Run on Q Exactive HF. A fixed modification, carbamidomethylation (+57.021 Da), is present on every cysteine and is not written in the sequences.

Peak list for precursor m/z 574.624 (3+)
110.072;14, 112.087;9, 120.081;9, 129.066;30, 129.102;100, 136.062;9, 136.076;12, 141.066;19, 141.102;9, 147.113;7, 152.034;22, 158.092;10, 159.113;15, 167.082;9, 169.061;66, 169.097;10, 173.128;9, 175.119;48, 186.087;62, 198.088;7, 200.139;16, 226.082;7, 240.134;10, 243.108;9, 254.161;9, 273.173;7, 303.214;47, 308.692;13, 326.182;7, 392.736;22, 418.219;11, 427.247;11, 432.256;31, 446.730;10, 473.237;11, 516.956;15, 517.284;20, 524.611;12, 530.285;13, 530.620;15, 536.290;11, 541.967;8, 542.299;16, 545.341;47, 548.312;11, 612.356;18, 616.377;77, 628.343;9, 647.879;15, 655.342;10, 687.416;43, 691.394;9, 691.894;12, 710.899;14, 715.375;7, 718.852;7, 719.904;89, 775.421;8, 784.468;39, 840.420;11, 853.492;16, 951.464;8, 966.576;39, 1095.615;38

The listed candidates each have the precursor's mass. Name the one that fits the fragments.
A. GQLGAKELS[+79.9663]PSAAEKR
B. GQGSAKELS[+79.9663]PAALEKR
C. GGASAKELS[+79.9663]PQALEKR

GQGSAKELS[+79.9663]PAALEKR, option B.

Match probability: 0.99
Ion assignments: immonium R-NH3 112.09; int PA-CO 141.10; a2 158.09; b2-NH3 169.06; int PA 169.10; y1 175.12; b2 186.09; int AK 200.14; b3-NH3 226.08; int PAA 240.13; b3 243.11; y4²⁺ 273.17; y2 303.21; y5²⁺ 308.69; y7²⁺ 392.74; y8-H3PO4²⁺ 427.25; y3 432.26; p-H3PO4³⁺ 541.97; p-H3PO4³⁺ isotope 542.30; y4 545.34; y10-H3PO4²⁺ 548.31; y11-H3PO4²⁺ 612.36; y5 616.38; y12-H3PO4²⁺ 647.88; y6 687.42; y13-H3PO4²⁺ 691.39; y13-H3PO4²⁺ isotope 691.89; y14-H3PO4²⁺ 719.90; y7 784.47; b9-H3PO4 840.42; y8-H3PO4 853.49; y8 951.46; y9-H3PO4 966.58; y10-H3PO4 1095.62